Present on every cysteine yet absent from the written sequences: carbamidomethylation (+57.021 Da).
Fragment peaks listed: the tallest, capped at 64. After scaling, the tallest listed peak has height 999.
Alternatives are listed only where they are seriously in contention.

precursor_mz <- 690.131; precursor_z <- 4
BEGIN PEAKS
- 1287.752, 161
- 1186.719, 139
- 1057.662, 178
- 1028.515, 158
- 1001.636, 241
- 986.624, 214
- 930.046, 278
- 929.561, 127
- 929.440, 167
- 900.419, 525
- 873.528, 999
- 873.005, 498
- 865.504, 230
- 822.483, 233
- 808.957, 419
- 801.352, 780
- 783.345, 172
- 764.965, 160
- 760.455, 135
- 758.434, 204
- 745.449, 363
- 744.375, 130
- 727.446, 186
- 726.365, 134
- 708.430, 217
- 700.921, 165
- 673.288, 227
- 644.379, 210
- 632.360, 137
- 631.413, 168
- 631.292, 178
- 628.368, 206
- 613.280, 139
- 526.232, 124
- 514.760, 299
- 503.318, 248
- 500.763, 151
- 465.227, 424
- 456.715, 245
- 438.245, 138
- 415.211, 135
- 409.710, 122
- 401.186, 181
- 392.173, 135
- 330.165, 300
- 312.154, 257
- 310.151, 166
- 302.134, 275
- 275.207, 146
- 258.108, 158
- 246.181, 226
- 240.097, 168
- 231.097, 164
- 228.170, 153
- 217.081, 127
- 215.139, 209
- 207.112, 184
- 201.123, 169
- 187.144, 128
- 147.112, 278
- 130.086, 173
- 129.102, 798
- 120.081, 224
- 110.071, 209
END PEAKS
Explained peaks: y1 +K at 147.112, y2 +V at 246.181, y5 +TGV at 503.318, y6 +E at 632.360, y7 +L at 745.449, y9 +IK at 986.624, y10 +A at 1057.662, y12 +TE at 1287.752, y12++ at 644.379, y13++ +I at 700.921, y14++ +D at 758.434, y15++ +T at 808.957, y16++ +L at 865.504, b4 at 438.245, b8 at 929.440, b8++ at 465.227, b9 +V at 1028.515, b9++ at 514.760, y1-H2O at 129.102, y1-NH3 at 130.086, y2-H2O at 228.170, b8-NH3++ at 456.715, internal-LT-CO at 187.144, internal-LT at 215.139, internal-TD at 217.081, internal-TE at 231.097, internal-EQ-H2O at 240.097, internal-EQ at 258.108, internal-TEA at 302.134, internal-TAH at 310.151, internal-LTD-H2O at 312.154, internal-LTD at 330.165, immonium H at 110.071, immonium F at 120.081
Rank 1: KTAHSFEQVLTDITEAIKLETGVVK
Match confidence: confident
Taxon: Homo sapiens
Observed mass: 2756.495 Da

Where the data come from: The biological material was derived from Homo sapiens. enzyme=trypsin. Precursor fragmentation: HCD.